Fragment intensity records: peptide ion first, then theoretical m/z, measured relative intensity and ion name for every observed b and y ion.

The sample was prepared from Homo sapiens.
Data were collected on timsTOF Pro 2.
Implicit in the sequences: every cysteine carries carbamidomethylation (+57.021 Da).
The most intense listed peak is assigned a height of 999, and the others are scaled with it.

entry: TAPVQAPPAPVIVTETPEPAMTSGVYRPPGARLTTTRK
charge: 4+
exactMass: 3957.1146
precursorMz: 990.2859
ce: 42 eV
mass_to_charge: [369.213,497.272,568.309,665.362,833.452,1193.637,1244.161]
I: [999,438,641,230,433,495,283]
annotation: ["b4","b5","b6","b7","b9","y22(2+)","y23(2+)"]

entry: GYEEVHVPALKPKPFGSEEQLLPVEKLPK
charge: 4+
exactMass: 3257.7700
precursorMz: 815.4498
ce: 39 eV
mass_to_charge: [350.135,357.250,405.758,462.300,479.177,485.345,548.277,578.246,582.871,614.387,647.392,660.851,713.456,715.305,724.898,810.508,814.373,857.475,906.001,918.986,923.592,982.463,983.507,1018.575,1036.677,1048.028,1095.547,1112.058,1164.735,1168.600,1223.209,1223.642]
I: [147,319,233,390,81,209,427,326,167,233,194,253,430,238,334,999,405,209,199,300,167,248,177,390,182,218,125,331,184,243,165,76]
annotation: ["b3","y3","y7(2+)","y8(2+)","b4","y4","b10(2+)","b5","y10(2+)","y5","y11(2+)","b12(2+)","y6","b6","b13(2+)","y7","b7","y15(2+)","y16(2+)","b17(2+)","y8","b9","b18(2+)","y18(2+)","y9","b19(2+)","b10","b20(2+)","y10","b21(2+)","y22(2+)","b11"]

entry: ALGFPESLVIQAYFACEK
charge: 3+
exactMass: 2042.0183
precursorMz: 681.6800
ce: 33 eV
mass_to_charge: [242.150,486.271,507.223,654.292,702.346,815.430,817.355,888.392,914.498,986.498,1016.451,1027.582,1129.535,1228.603,1341.687]
I: [999,822,354,951,781,637,572,81,475,443,411,790,628,540,435]
annotation: ["b3","b5","y4","y5","b7","b8","y6","y7","b9","y17(2+)","y8","b10","y9","y10","y11"]

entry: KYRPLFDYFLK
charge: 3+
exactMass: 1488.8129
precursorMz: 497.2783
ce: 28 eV
mass_to_charge: [260.197,403.240,407.265,416.716,448.267,460.753,473.258,521.784,542.285,545.319,570.329,599.835,615.819,658.404,672.361,681.366,685.356,805.472,832.424,920.499,945.508,1042.561,1083.562,1230.631]
I: [279,332,273,376,348,859,138,115,304,360,526,705,261,284,460,999,253,240,207,490,79,192,455,256]
annotation: ["y2","b6(2+)","y3","y6(2+)","b3","b7(2+)","y7(2+)","y8(2+)","b8(2+)","b4","y4","y9(2+)","b9(2+)","b5","b10(2+)","y10(2+)","y5","b6","y6","b7","y7","y8","b8","b9"]

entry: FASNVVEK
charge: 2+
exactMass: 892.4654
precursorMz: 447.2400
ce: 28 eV
mass_to_charge: [276.155,375.224,420.188,474.292,519.256,588.335,675.367,746.404]
I: [424,297,286,98,188,323,999,742]
annotation: ["y2","y3","b4","y4","b5","y5","y6","y7"]